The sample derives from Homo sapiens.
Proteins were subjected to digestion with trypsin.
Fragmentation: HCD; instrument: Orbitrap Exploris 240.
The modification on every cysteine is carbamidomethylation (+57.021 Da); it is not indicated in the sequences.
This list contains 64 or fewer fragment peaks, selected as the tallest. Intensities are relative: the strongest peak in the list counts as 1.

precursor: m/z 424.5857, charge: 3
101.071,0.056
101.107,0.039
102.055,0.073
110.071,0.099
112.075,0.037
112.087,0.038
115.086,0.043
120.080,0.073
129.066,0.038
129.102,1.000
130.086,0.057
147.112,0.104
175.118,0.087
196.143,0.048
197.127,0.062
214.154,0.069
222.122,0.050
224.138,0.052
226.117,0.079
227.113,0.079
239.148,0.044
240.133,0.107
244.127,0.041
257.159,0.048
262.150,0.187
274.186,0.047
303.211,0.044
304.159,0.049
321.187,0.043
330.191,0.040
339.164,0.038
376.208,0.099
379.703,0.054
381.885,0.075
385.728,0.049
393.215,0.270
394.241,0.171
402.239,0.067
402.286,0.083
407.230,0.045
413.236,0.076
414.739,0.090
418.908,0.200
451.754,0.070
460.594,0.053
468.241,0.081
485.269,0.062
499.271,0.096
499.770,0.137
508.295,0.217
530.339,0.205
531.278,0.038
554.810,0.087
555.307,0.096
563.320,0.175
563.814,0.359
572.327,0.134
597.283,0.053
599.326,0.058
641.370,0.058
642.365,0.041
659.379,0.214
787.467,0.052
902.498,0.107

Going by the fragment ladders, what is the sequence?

At charge 3+, a precursor m/z of 424.5857 gives a neutral mass of 1270.735 Da.

y series from the C-terminal end, starting value H2O + H+ (19.018):
y1 147.112: +128.094 = K
y2 303.211: +156.099 = R
y3 402.286: +99.075 = V
y4 530.339: +128.053 = Q
y5 659.379: +129.040 = E
y6 787.467: +128.088 = K
y7 902.498: +115.031 = D
Last y ion to whole peptide (MH+): 369.24 = an unresolved gap

b ladder (N-terminus first), start = proton (1.007):
b2 257.159: +256.152 = a gap (could be K + Q, in either order)
b4 485.269: +228.110 = a gap (could be D + L/I, or E + V, or M + P, in either order)

Between the cleavages of b 257.159 and y 902.498, by the precursor mass: 113.09 = L/I

Putting the steps together: [256.152 Da]LDKEQVRK. This is not a full sequence. Mass does not tell L from I, so L stands for either.

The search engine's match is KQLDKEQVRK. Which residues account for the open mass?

KQ weighs 256.154, for the gap of 256.152.
Whole peptide: calculated 1270.736 Da, measured 1270.735.

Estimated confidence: 0.99
Peaks accounted for:
- 101.071: Q immonium
- 101.107: a1
- 102.055: E immonium
- 112.087: R-NH3 immonium
- 120.080: b2-H2O++
- 129.102: y1-H2O
- 130.086: y1-NH3
- 147.112: y1
- 239.148: b2-H2O
- 240.133: b2-NH3
- 244.127: internal DK
- 257.159: b2
- 303.211: y2
- 321.187: y5-H2O++
- 330.191: y5++
- 381.885: y9+++
- 385.728: y6-NH3++
- 394.241: y6++
- 402.286: y3
- 418.908: parent-NH3+++
- 451.754: y7++
- 468.241: b4-NH3
- 485.269: b4
- 508.295: y8++
- 530.339: y4
- 554.810: b9-NH3++
- 555.307: b9-NH3++ isotope
- 563.320: b9++
- 563.814: y9-NH3++
- 572.327: y9++
- 641.370: y5-H2O
- 659.379: y5
- 787.467: y6
- 902.498: y7